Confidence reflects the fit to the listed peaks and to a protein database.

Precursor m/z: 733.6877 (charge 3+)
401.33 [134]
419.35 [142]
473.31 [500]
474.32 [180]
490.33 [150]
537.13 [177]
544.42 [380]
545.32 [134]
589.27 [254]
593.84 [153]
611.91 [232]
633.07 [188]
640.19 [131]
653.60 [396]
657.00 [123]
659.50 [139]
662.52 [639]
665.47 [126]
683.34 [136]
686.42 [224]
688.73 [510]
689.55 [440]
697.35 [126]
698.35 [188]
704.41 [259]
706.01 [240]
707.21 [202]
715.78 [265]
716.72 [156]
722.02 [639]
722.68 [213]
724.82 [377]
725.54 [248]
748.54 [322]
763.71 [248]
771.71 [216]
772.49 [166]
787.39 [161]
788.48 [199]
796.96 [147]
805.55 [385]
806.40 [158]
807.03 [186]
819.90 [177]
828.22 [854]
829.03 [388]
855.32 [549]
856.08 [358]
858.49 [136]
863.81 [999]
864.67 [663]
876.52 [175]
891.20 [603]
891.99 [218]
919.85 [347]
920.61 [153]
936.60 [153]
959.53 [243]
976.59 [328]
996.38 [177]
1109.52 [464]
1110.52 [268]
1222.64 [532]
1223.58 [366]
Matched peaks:
  419.35 y4
  490.33 y5 +A
  589.27 y6 +V
  704.41 y7 +D
  805.55 y8 +T
  876.52 y9 +A
  863.81 y17^2
  473.31 b4
  544.42 b5 +A
  659.50 b6 +D
  996.38 b9 +HTV
  1109.52 b10 +I
  1222.64 b11 +I
  611.91 b11^2
  662.52 b12^2 +T
  748.54 b14^2 +AT
  891.20 b17^2 +DVA
  919.85 b18^2 +G
  976.59 b19^2 +N
  401.33 y4-18
  686.42 y7-18
  787.39 y8-18
  788.48 y8-17
  858.49 y9-18
  796.96 b15-18^2
  855.32 b16^2 or y17-18^2
  474.32 b4 isotope
  545.32 b5 isotope
  806.40 y8 isotope
  1110.52 b10 isotope
  1223.58 b11 isotope
Sequences that fit:
* (-17.03)-QMTEADHTVIITATDVAGNTK, 90%
Formula: C92H151N25O35S; Theoretical neutral mass: 2198.0525 Da; Intensity explained: 52%; Cleavages seen: 14 of 20; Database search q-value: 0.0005; Order taken from the database: Q1-E4, H7-V9, T20-K21

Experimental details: Organisms in this study: Bathymodiolus thermophilus and Bathymodiolus azoricus. Conditions of this sample: material: gill tissue. enzyme=trypsin. MS2 resolution: low (0.5 m/z tolerance).